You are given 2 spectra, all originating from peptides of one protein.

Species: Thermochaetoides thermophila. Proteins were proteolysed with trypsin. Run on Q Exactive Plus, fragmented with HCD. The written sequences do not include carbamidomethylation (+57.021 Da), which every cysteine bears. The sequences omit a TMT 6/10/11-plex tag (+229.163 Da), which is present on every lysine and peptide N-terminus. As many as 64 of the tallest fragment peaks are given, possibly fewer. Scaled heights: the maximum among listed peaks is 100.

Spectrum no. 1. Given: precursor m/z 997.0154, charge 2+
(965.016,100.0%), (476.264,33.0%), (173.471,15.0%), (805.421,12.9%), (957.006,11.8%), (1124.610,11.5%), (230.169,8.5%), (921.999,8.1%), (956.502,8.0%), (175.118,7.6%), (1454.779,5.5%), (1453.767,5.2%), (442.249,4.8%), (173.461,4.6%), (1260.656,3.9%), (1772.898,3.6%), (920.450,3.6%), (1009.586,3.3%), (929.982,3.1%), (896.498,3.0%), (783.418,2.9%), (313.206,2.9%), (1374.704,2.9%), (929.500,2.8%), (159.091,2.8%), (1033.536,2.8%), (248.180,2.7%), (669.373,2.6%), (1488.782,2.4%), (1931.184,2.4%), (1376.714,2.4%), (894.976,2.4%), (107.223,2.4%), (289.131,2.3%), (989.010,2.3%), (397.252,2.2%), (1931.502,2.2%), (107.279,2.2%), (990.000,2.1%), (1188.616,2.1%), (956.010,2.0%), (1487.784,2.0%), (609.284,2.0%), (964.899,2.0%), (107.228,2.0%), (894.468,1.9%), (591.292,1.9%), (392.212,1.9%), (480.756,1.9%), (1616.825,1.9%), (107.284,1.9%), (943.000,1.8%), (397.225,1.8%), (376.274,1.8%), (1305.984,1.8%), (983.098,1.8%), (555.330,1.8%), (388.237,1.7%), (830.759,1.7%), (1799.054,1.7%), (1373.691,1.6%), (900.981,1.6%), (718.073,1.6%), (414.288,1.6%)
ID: M[+15.9949]ELNNLLDTIDGLMR
Estimated confidence: 99%
Could also be: nothing close
Matched peaks: y1+ (175.118) | intact tag (230.169) | y2-NH3+ (289.131) | b2-CH4SO+ (442.249) | y4+ (476.264) | b3-CH4SO+ (555.330) | y5+ (591.292) | b4-CH4SO+ (669.373) | b5-CH4SO+ (783.418) | y7+ (805.421) | b6-CH4SO+ (896.498) | y8+ (920.450) | precursor-CH4SO++ (965.016) | b7-CH4SO+ (1009.586) | y9+ (1033.536) | b8-CH4SO+ (1124.610) | b8+ (1188.616) | y11+ (1260.656) | y12+ (1374.704) | b11-CH4SO+ (1453.767) | b11-CH4SO+ 13C (1454.779) | y13+ (1487.784) | y13+ 13C (1488.782) | y14+ (1616.825)

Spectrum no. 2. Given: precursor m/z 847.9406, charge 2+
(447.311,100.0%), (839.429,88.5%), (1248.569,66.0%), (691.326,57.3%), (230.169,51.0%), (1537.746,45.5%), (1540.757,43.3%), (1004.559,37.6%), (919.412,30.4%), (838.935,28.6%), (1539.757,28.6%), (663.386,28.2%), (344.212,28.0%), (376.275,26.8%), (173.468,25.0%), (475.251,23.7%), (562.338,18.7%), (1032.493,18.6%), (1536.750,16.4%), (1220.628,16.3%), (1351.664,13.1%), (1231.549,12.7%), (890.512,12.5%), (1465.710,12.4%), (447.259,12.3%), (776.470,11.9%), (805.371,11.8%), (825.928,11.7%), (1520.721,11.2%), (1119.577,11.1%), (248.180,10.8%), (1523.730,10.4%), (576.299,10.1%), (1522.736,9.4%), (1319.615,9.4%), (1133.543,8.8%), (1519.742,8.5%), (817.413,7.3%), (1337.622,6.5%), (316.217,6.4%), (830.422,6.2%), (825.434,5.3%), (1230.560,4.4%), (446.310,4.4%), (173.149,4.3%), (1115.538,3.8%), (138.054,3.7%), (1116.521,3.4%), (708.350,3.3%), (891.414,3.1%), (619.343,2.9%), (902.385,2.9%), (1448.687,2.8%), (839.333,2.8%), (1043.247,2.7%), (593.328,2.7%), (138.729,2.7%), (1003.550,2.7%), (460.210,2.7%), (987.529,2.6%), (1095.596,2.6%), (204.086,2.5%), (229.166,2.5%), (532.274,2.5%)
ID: NMTDNNLTDAK
Estimated confidence: 99%
Could also be: nothing close
Matched peaks: intact tag (230.169) | a1+ (316.217) | b1+ (344.212) | y1+ (376.275) | a2+ (447.259) | y2+ (447.311) | b2+ (475.251) | y3+ (562.338) | b3+ (576.299) | y4+ (663.386) | b4+ (691.326) | y5+ (776.470) | b5+ (805.371) | precursor-H2O++ (838.935) | precursor-NH3++ (839.429) | y6+ (890.512) | a6+ (891.414) | b6-NH3+ (902.385) | b6+ (919.412) | y7-NH3+ (987.529) | y7+ (1004.559) | b7+ (1032.493) | b8-H2O+ (1115.538) | b8-NH3+ (1116.521) | y8+ (1119.577) | b8+ (1133.543) | y9+ (1220.628) | b9-H2O+ (1230.560) | b9-NH3+ (1231.549) | b9+ (1248.569) | b10+ (1319.615) | y10+ (1351.664)

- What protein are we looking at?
  EDC4-like protein pdc1 beta-propeller domain-containing protein (CTHT_0007720, G0RYS4, Chaetomium thermophilum).